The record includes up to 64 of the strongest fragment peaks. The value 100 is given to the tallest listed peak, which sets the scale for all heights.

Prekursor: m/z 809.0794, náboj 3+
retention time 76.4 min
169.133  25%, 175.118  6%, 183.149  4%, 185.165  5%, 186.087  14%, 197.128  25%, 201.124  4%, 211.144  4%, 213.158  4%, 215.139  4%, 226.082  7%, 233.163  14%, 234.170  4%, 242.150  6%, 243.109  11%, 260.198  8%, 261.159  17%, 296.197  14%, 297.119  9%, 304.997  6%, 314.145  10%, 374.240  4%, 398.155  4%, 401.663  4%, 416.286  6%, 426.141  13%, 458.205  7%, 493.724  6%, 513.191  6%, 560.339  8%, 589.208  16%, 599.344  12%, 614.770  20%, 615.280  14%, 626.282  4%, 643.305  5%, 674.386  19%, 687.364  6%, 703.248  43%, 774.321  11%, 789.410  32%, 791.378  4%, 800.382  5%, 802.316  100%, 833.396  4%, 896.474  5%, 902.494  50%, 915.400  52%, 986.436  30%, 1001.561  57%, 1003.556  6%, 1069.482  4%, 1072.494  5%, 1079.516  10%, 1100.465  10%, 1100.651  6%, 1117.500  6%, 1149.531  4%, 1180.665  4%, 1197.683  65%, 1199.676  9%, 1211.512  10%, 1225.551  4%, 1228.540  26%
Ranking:
1) (ac)-MDHYNVIANQPVVIDNGSGVIK	confident, 99%
Theoretical neutral mass: 2424.2107 Da
Share of listed intensity explained: 77%
Neutral mass: 2424.216 Da
Fragment assignments:
int. PV-28	169.13
int. VI-28	185.17
int. AN	186.09
int. PV	197.13
int. VI	213.16
int. NQ	243.11
y2	260.20
int. PVV	296.20
int. ANQ	314.15
b6^2	401.66
y4	416.29
b3	426.14
b7^2	458.21
b8^2	493.72
y6	560.34
b4	589.21
y12^2	599.34
b10^2	614.77
y7	674.39
b5	703.25
a6	774.32
y8	789.41
b6	802.32
y9	902.49
b7	915.40
b8	986.44
y10	1001.56
y12-17	1180.67
y12	1197.68
b10-17	1211.51
b10	1228.54

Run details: Proteins were subjected to digestion with trypsin. The spectra come from Q Exactive HF-X, and fragmentation was by HCD.